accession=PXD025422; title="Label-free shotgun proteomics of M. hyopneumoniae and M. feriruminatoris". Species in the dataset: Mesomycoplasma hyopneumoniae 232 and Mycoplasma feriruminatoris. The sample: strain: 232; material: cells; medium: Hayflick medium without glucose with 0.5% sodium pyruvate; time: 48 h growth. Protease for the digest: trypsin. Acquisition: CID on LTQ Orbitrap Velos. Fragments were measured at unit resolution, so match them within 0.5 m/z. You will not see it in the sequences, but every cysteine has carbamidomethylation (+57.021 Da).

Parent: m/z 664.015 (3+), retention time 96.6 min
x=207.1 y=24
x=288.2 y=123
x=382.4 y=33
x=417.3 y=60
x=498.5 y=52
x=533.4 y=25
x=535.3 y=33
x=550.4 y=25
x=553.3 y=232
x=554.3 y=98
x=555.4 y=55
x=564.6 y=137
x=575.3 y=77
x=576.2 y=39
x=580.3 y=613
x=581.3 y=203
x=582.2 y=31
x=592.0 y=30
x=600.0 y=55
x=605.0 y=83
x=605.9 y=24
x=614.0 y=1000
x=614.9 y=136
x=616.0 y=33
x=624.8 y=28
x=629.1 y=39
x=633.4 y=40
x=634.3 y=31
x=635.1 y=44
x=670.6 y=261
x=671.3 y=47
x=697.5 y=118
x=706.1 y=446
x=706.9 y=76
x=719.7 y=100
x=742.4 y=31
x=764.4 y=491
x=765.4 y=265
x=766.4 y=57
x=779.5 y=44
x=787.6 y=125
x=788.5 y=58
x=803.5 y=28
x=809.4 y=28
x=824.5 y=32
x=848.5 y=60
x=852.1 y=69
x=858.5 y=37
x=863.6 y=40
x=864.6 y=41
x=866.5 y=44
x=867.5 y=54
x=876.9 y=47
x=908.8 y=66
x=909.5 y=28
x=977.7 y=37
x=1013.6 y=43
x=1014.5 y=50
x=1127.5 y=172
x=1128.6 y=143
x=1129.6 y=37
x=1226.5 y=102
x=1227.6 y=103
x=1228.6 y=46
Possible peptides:
* IPSPGTPESFNVLAYELR: 0.99
Chemical formula: C91H140N22O28
Share of listed intensity explained: 73%
Bond coverage: 10 of 17
Protein: DNA-directed RNA polymerase subunit beta (rpoB, Q5ZZS1)
Protein positions: 1136-1153
Neutral mass: 1989.023 Da
Residues the ladder does not order: I1-T6, P7-E8, L17-R18
What each peak is:
| m/z | ion |
|---|---|
| 288.2 | y2 |
| 417.3 | y3 |
| 580.3 | y4 |
| 764.4 | y6 |
| 863.6 | y7 |
| 977.7 | y8 |
| 719.7 | y12(2+) |
| 553.3 | b6 |
| 779.5 | b8 |
| 866.5 | b9 |
| 1013.6 | b10 |
| 1127.5 | b11 |
| 564.6 | b11(2+) |
| 1226.5 | b12 |
| 614.0 | b12(2+) |
| 670.6 | b13(2+) |
| 706.1 | b14(2+) |
| 787.6 | b15(2+) |
| 633.4 | y5-H2O |
| 535.3 | b6-H2O |
| 848.5 | b9-H2O |
| 605.0 | b12-H2O(2+) |
| 554.3 | b6 isotope |
| 581.3 | y4 isotope |
| 765.4 | y6 isotope |
| 1128.6 | b11 isotope |